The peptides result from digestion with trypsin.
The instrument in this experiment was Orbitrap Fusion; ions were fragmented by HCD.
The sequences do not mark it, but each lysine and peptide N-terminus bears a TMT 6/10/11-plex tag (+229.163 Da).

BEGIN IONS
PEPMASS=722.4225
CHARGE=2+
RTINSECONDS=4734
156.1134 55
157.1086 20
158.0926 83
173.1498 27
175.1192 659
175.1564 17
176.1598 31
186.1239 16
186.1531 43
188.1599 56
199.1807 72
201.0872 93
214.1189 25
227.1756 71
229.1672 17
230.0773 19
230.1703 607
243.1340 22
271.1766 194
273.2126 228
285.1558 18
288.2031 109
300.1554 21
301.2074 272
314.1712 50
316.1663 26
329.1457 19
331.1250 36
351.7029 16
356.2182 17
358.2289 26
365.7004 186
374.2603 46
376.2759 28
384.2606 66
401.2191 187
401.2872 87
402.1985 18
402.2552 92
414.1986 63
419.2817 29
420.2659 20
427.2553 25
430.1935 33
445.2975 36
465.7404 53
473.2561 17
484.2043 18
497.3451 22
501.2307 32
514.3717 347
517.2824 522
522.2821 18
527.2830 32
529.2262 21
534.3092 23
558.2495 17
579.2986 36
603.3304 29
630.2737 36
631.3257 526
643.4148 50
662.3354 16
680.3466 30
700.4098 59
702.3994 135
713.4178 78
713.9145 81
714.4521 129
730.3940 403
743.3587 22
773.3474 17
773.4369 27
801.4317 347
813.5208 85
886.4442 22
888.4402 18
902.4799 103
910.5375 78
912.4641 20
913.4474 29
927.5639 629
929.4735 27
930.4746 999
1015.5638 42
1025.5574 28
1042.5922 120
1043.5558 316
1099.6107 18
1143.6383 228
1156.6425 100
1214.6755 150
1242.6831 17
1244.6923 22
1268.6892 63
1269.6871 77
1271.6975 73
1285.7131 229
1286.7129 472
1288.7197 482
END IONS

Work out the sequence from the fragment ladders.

Precursor: m/z 722.4225; charge: 2+; neutral mass: 1442.830 Da.

y series, C-terminal end first, starting from the mass of water plus a proton (19.018):
y1 175.1192: +156.1014 = R
y2 288.2031: +113.0839 = L/I
y3 401.2872: +113.0841 = L/I
y4 514.3717: +113.0845 = L/I
y5 643.4148: +129.0431 = E
y6 714.4521: +71.0373 = A
y7 813.5208: +99.0687 = V
y8 927.5639: +114.0431 = N
y9 1042.5922: +115.0283 = D
y10 1143.6383: +101.0461 = T
Gap from the last y ion to MH+: 300.20 = A with the terminal +229.16

b series, N-terminal residue first, counted from a proton (1.007):
b1 301.2074: +300.2001 = A with the terminal +229.16
b2 402.2552: +101.0478 = T
b3 517.2824: +115.0272 = D
b4 631.3257: +114.0433 = N
b5 730.3940: +99.0683 = V
b6 801.4317: +71.0377 = A
b7 930.4746: +129.0429 = E
b8 1043.5558: +113.0812 = L/I
b9 1156.6425: +113.0867 = L/I
What is left from the last b ion to MH+ less water: 269.18 = possibly L/I + R (order not shown)

Record: peptide ATDNVAEIILR, matched; mass 1442.830 Da, calculated. These steps cannot tell L from I.

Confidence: 0.99
Peak annotations:
ion	m/z
y1-H2O	157.1086
y1-NH3	158.0926
y1	175.1192
int. NV-CO	186.1239
int. II-CO	199.1807
int. AE	201.0872
int. NV	214.1189
int. II	227.1756
int. DN	230.0773
cleaved tag	230.1703
int. EI	243.1340
y2-NH3	271.1766
a1	273.2126
int. NVA	285.1558
y2	288.2031
int. VAE	300.1554
b1	301.2074
int. AEI	314.1712
int. DNV	329.1457
int. TDN	331.1250
int. EII	356.2182
a2	374.2603
y3-NH3	384.2606
y3	401.2872
b2	402.2552
int. NVAE	414.1986
int. AEII	427.2553
int. TDNV	430.1935
y4-NH3	497.3451
y4	514.3717
b3	517.2824
a4	603.3304
b4	631.3257
y5	643.4148
a5	702.3994
prec-H2O(2+)	713.4178
prec-NH3(2+)	713.9145
y6	714.4521
b5	730.3940
a6	773.4369
b6	801.4317
y7	813.5208
a7	902.4799
y8-NH3	910.5375
b7-H2O	912.4641
b7-NH3	913.4474
y8	927.5639
b7	930.4746
a8	1015.5638
b8-H2O	1025.5574
y9	1042.5922
b8	1043.5558
y10	1143.6383
b9	1156.6425